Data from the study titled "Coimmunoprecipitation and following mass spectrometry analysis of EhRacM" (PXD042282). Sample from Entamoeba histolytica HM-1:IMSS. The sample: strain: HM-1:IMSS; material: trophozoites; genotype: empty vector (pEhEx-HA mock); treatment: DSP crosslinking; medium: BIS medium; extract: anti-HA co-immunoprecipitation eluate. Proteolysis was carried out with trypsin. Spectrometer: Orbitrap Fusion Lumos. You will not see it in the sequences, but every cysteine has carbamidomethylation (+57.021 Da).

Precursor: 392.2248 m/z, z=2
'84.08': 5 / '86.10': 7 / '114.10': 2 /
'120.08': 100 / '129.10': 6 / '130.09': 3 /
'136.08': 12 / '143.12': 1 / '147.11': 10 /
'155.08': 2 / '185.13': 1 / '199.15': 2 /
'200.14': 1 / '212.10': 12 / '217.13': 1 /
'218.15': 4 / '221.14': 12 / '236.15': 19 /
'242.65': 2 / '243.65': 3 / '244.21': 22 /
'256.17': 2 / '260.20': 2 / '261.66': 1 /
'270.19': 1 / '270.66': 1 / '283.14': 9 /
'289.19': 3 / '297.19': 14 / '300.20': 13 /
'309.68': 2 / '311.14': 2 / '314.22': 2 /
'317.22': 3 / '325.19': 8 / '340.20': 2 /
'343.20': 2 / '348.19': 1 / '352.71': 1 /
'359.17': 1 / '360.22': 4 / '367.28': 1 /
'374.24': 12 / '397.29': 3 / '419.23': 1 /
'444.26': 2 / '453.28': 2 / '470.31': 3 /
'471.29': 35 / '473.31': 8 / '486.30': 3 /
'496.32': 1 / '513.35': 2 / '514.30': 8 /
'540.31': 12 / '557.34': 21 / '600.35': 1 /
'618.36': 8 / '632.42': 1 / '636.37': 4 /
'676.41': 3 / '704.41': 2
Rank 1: FYIAAAK, 99%
PTMs: none | Theoretical neutral mass: 782.4327 Da | Precursor error: +3.0 ppm | Bond coverage: 6 of 6 | Protein: Calreticulin (CRT, P83003) | Organism: Entamoeba histolytica | Observed mass: 782.435 Da | Residues whose order the peaks leave open: none
Ion assignments: 84.08 [imm(K-NH3)] | 86.10 [imm(L/I)] | 120.08 [imm(F)] | 129.10 [y1-H2O] | 130.09 [y1-NH3] | 136.08 [imm(Y)] | 147.11 [y1] | 200.14 [y2-H2O] | 218.15 [y2] | 256.17 [int. IAA] | 283.14 [a2] | 289.19 [y3] | 311.14 [b2] | 343.20 [y4-NH3] | 348.19 [int. YIA] | 360.22 [y4] | 419.23 [int. YIAA] | 473.31 [y5] | 636.37 [y6]